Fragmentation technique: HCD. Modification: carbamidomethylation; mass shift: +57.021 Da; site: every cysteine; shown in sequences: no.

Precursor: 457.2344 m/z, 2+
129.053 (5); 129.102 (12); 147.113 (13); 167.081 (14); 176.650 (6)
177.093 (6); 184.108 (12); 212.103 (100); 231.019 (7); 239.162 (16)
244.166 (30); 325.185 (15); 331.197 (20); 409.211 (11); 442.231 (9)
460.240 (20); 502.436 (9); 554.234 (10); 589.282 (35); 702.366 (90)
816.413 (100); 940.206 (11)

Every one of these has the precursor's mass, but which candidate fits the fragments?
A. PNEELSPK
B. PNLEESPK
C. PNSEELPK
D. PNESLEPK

B, that is, PNLEESPK. Matched b and y ions: 6 for A, 9 for B, 5 for C and 5 for D.

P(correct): 99%
Fragment annotation:
- y1 +K, 147.113
- y2 +P, 244.166
- y3 +S, 331.197
- y4 +E, 460.240
- y5 +E, 589.282
- y6 +L, 702.366
- y7 +N, 816.413
- b2 +PN, 212.103
- b3 +L, 325.185
- y1-H2O, 129.102
- y4-H2O, 442.231
- a2, 184.108